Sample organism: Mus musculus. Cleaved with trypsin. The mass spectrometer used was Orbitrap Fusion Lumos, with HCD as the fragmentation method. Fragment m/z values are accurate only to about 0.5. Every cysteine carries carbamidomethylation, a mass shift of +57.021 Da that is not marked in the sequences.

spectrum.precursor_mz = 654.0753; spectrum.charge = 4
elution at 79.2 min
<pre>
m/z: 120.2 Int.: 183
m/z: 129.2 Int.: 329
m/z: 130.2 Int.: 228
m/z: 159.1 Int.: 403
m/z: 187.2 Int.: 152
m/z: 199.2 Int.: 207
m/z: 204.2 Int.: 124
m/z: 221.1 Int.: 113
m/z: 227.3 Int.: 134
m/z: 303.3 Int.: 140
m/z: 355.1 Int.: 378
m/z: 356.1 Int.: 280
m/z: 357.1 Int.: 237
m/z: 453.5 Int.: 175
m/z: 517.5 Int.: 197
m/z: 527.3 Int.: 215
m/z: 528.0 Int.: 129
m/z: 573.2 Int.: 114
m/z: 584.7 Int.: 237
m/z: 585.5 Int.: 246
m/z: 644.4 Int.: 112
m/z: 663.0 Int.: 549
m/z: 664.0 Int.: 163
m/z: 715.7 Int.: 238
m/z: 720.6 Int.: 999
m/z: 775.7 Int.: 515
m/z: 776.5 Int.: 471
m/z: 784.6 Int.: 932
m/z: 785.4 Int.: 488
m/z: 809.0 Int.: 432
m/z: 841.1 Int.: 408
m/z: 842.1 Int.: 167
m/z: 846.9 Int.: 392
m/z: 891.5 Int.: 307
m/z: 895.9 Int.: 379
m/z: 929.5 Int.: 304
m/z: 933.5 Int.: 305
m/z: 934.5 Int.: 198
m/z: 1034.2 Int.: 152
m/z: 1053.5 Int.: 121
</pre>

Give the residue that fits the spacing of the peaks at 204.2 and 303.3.
With a residue mass of 99.1, valine (V) matches the gap of 99.1.

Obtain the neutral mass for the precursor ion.
Computed: 2612.272 Da. Method: (m/z − 1.00728) × 4.

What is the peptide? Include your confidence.
MKEALSSWLQDGVDGFQFRDVGK (0.99)

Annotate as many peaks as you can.
204.2 -> y2, 303.3 -> y3, 1053.5 -> y9, 527.3 -> y9^2, 663.0 -> y12^2, 720.6 -> y13^2, 784.6 -> y14^2, 841.1 -> y15^2, 573.2 -> b5, 933.5 -> b8, 129.2 -> y1-H2O, 187.2 -> y2-NH3, 120.2 -> imm. F, 159.1 -> imm. W, 934.5 -> b8 isotope

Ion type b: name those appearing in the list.
b5 and b8.

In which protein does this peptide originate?
Amino acid transporter heavy chain SLC3A2 (Slc3a2, P10852), residues 224 to 246.

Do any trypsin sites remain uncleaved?
Cleavage was missed after K2 and R19, for a total of 2.

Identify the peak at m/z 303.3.
The peak at m/z 303.3 comes from y3, that is, the last 3 residues (VGK), charge 1+.